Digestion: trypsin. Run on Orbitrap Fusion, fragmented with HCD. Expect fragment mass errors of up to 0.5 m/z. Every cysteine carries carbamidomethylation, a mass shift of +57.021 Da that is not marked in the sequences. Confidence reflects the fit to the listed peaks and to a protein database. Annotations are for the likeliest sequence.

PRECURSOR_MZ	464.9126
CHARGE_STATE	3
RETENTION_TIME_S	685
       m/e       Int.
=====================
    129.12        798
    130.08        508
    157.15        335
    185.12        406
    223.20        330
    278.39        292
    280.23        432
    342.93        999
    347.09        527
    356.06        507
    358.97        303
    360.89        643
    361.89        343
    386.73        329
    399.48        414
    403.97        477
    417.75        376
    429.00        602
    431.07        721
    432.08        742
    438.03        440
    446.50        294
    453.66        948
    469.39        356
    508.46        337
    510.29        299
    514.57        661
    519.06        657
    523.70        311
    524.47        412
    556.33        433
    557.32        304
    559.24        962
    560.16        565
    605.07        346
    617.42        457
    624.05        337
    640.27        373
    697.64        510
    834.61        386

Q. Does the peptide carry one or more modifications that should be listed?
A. Nope.

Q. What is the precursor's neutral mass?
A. The expression (m/z − 1.00728) × 3 evaluates to 1391.716 Da.

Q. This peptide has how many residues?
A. It contains 12 residues.

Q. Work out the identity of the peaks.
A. 347.09 is y3 +AEK; 559.24 is y5 +PD; 605.07 is y10²⁺; 640.27 is y11²⁺ +A; 185.12 is b2 +LA; 469.39 is b4 +QR; 417.75 is b7²⁺ +IDH; 523.70 is b9²⁺ +PD; 624.05 is b11²⁺ +AE; 129.12 is y1-H2O; 157.15 is a2

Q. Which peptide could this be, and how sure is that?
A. LAQRIDHPDAEK
P(correct): 99%

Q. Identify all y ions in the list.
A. y3, y5, y10 and y11.

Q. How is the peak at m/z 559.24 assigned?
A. For m/z 559.24, the assignment is y5: the last 5 residues (PDAEK), charge 1+.

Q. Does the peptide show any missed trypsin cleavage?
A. 1, after R4.

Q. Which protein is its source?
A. Methylmalonyl-CoA beta subunit (mcmB, A0A2N9ARV5), residues 93 to 104; it is shared, with other genes numbering 1.